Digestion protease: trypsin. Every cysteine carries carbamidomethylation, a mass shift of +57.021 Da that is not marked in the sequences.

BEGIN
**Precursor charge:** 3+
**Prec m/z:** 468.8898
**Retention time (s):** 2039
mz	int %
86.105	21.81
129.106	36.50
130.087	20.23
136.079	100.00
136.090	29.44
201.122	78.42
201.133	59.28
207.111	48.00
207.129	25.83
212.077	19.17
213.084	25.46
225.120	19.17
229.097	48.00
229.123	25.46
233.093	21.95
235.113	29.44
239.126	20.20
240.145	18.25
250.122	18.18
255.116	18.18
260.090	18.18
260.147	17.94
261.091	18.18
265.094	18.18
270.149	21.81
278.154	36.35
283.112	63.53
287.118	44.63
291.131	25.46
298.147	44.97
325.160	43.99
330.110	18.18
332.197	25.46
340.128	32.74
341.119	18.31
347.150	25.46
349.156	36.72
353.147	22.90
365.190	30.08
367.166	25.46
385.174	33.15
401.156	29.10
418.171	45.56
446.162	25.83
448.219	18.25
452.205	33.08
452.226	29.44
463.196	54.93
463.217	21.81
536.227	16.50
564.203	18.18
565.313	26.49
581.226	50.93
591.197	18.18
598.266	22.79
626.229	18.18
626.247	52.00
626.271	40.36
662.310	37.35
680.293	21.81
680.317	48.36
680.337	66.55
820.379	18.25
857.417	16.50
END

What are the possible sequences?
YANNYVDLSSMK
Chance of being right: 0.99

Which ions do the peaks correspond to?
129.11,y1-H2O
130.09,y1-NH3
136.08,a1
207.11,a2
235.11,b2
260.15,y2-H2O
278.15,y2
349.16,b3
365.19,y3
446.16,b4-NH3
452.23,y4
463.20,b4
463.22,precursor-NH3+++
565.31,y5
598.27,a5
626.25,b5
662.31,y6-H2O
680.34,y6

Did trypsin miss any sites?
No site was missed.

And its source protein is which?
Lipoprotein (BB468_04885, A0AB36S410, Helicobacter pylori), residues 340 to 351; the same sequence is also encoded elsewhere (other genes: 32).

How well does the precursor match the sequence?
Calculation gives m/z 468.8870, hence an error of +6.0 ppm.